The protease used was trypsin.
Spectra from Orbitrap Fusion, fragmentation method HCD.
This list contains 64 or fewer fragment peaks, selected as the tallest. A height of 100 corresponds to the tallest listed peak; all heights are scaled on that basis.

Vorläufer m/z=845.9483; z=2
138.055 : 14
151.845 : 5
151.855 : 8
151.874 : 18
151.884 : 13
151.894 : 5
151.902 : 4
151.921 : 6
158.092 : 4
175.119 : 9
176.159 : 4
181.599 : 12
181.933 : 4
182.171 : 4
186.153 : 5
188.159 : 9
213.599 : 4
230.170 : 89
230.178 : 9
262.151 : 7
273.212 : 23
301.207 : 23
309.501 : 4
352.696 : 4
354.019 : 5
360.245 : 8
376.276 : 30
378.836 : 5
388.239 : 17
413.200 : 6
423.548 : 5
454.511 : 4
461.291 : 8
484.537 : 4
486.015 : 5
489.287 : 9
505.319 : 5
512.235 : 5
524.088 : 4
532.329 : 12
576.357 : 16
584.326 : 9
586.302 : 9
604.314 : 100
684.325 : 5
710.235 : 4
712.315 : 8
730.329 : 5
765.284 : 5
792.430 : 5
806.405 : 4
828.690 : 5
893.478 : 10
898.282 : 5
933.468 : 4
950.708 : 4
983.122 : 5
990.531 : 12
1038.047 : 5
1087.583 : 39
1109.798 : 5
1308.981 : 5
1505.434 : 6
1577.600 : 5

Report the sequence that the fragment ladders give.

Precursor (2+) at m/z 845.9483: neutral mass 1689.882 Da.

Here is the y series, read from the C-terminus and starting from water plus a proton (19.018):
y1 376.276: +357.258 = K(+229.16)
y2 505.319: +129.043 = E
y3 576.357: +71.038 = A
y5 792.430: +216.073 = a gap that fits D + T, or E + S (order open)
y6 893.478: +101.048 = T
y7 990.531: +97.053 = P
y8 1087.583: +97.052 = P
Difference between MH+ and the last y ion: 603.31 = a stretch that the mass alone does not identify

b ions: N-terminus first, starting mass one proton (1.007):
b1 301.207: +300.200 = A with the terminal +229.16
b2 388.239: +87.032 = S
b3 489.287: +101.048 = T
b4 604.314: +115.027 = D

Putting the steps together: (+229.16)-ASTDPPT(216.073 Da)AEK(+229.16). This is not a full sequence.

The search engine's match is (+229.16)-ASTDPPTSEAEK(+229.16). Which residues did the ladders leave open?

The gap of 216.073 is SE, calculated 216.075.
Whole peptide: calculated 1689.883 Da, measured 1689.882.

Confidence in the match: 99%
Fragment annotation:
| m/z | ion |
|---|---|
| 230.17 | whole tag |
| 273.21 | a1 |
| 301.21 | b1 |
| 360.25 | a2 |
| 376.28 | y1 |
| 388.24 | b2 |
| 461.29 | a3 |
| 489.29 | b3 |
| 505.32 | y2 |
| 512.24 | internal-PPTSE |
| 576.36 | y3 |
| 586.30 | b4-H2O |
| 604.31 | b4 |
| 792.43 | y5 |
| 893.48 | y6 |
| 990.53 | y7 |
| 1087.58 | y8 |